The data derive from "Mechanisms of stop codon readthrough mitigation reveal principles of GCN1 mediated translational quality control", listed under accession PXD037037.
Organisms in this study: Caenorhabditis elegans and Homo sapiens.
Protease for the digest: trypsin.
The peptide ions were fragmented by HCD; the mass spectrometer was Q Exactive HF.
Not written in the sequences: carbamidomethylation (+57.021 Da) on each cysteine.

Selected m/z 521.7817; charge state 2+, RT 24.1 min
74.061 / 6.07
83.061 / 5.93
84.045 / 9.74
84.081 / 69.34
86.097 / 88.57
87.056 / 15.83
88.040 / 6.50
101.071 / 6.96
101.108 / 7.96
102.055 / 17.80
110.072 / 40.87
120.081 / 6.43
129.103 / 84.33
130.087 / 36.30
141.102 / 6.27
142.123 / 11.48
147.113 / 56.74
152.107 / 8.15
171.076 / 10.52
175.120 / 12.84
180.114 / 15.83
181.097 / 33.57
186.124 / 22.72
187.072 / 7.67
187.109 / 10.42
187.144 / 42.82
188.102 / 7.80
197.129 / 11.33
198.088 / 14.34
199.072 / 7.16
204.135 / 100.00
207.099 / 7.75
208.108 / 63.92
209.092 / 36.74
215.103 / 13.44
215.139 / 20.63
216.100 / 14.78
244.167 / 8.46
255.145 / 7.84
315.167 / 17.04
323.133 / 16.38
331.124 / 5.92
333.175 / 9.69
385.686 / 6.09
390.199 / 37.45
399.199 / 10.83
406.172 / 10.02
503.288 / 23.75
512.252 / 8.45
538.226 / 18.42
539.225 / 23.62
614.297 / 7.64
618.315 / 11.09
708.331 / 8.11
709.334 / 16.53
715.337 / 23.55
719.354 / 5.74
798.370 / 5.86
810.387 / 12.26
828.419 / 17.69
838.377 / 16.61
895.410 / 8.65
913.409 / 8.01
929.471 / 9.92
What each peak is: 86.097: imm L/I; 129.103: y1-H2O; 84.081: imm K-NH3; 147.113: y1; 187.144: a2; 110.072: imm H; 130.087: y1-NH3; 715.337: y6; 215.139: b2; 828.419: y7; 87.056: imm N; 197.129: b2-H2O; 399.199: y3; 929.471: y8; 101.108: imm K; 88.040: imm D; 74.061: imm T
Peptide: LTLTNTHDK
How sure: strong
Not ruled out: LTITNTHDK (very weak)
Mods: none
Molecular formula: C44H75N13O16
Calculated mass: 1041.5455 Da
Error: +3.2 ppm
Backbone bonds with an ion: 5 of 8
Residues whose order the peaks leave open: T4-T6, H7-D8